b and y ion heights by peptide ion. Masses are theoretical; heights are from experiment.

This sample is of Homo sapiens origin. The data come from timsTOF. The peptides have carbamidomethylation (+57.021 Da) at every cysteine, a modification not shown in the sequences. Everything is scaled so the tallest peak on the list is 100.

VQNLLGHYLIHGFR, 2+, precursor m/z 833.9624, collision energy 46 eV
228.134=100% b(2);
342.177=67% b(3);
379.209=95% y(3);
455.261=64% b(4);
516.268=93% y(4);
629.352=65% y(5);
742.436=87% y(6);
762.426=49% b(7);
905.499=76% y(7);
1038.573=56% b(9);
1099.580=59% y(9);
1288.716=80% b(11);
1325.748=73% y(11);
1439.791=12% y(12)

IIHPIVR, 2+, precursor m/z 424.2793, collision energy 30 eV
364.234=25% b(3);
387.271=26% y(3);
484.324=100% y(4);
574.371=10% b(5);
621.383=32% y(5);
734.467=8% y(6)

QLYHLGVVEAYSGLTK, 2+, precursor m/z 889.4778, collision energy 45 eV
242.150=19% b(2);
248.160=59% y(2);
361.245=40% y(3);
405.213=40% b(3);
418.266=21% y(4);
505.298=78% y(5);
542.272=100% b(4);
655.356=58% b(5);
668.361=16% y(6);
712.378=16% b(6);
739.398=52% y(7);
811.446=20% b(7);
868.441=37% y(8);
910.515=21% b(8);
967.509=56% y(9);
1039.557=19% b(9);
1066.578=24% y(10);
1110.594=8% b(10);
1123.599=62% y(11);
1236.683=52% y(12);
1273.658=3% b(11);
1373.742=11% y(13);
1530.795=46% b(14);
1536.806=22% y(14)

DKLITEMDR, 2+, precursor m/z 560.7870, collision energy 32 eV
290.146=100% y(2);
357.213=53% b(3);
421.186=62% y(3);
550.229=68% y(4);
571.345=52% b(5);
651.277=44% y(5);
700.388=63% b(6);
764.361=42% y(6);
831.428=42% b(7);
877.445=93% y(7);
946.455=92% b(8)

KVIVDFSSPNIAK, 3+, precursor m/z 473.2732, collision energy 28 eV
440.323=62% b(4);
445.277=60% y(4);
542.330=78% y(5);
555.350=100% b(5);
629.362=48% y(6);
702.419=95% b(6);
716.394=52% y(7);
789.451=47% b(7)

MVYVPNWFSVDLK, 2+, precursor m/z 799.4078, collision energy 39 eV
231.116=86% b(2);
260.197=100% y(2);
394.180=84% b(3);
474.292=50% y(4);
493.248=59% b(4);
561.324=61% y(5);
708.393=47% y(6);
890.423=26% b(7);
894.472=21% y(7);
1105.568=55% y(9);
1204.636=31% y(10);
1367.699=32% y(11)

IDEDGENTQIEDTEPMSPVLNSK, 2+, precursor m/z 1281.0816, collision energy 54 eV
358.161=37% b(3);
461.272=53% y(4);
473.188=51% b(4);
657.393=100% y(6);
659.252=93% b(6);
744.425=43% y(7);
773.295=100% b(7);
874.342=36% b(8);
875.466=39% y(8);
972.518=74% y(9);
1002.401=44% b(9);
1101.561=27% y(10);
1115.485=70% b(10);
1244.528=27% b(11)

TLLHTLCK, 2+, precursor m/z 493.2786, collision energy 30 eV
307.143=22% y(2);
420.228=49% y(3);
465.282=18% b(4);
521.275=54% y(4);
566.330=17% b(5);
658.334=100% y(5);
679.414=12% b(6);
771.418=47% y(6);
839.444=23% b(7);
884.502=18% y(7)

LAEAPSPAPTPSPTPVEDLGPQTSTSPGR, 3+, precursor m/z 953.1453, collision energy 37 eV
314.171=34% b(3);
329.193=39% y(3);
385.208=24% b(4);
416.225=36% y(4);
465.736=47% y(9)++;
482.261=44% b(5);
494.246=100% y(10)++;
517.273=47% y(5);
550.788=68% y(11)++;
569.293=19% b(6);
604.305=40% y(6);
608.302=6% y(12)++;
672.823=17% y(13)++;
705.353=56% y(7);
737.383=57% b(8);
770.884=59% y(15)++;
833.411=32% y(8);
869.934=61% y(17)++;
930.464=66% y(9);
935.483=41% b(10);
961.976=45% y(19)++;
987.485=41% y(10);
1061.027=56% y(21)++;
1096.545=24% y(22)++;
1100.569=21% y(11);
1119.568=38% b(12);
1145.072=7% y(23)++;
1188.588=22% y(24)++;
1215.596=35% y(12);
1216.621=46% b(13);
1237.114=40% y(25)++;
1317.668=34% b(14)

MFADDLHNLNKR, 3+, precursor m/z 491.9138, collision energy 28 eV
303.214=88% y(2);
391.225=27% y(6)++;
417.257=60% y(3);
505.281=89% y(8)++;
530.341=100% y(4);
562.794=75% y(9)++;
598.313=83% y(10)++;
644.384=90% y(5);
671.847=84% y(11)++;
781.443=52% y(6);
894.527=29% y(7);
1124.581=73% y(9)

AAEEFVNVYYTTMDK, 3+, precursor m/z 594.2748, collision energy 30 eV
272.124=74% b(3);
401.167=35% b(4);
461.205=92% y(7)++;
690.829=80% y(11)++;
755.350=100% y(12)++;
819.871=62% y(13)++;
855.390=37% y(14)++;
1380.650=45% y(11)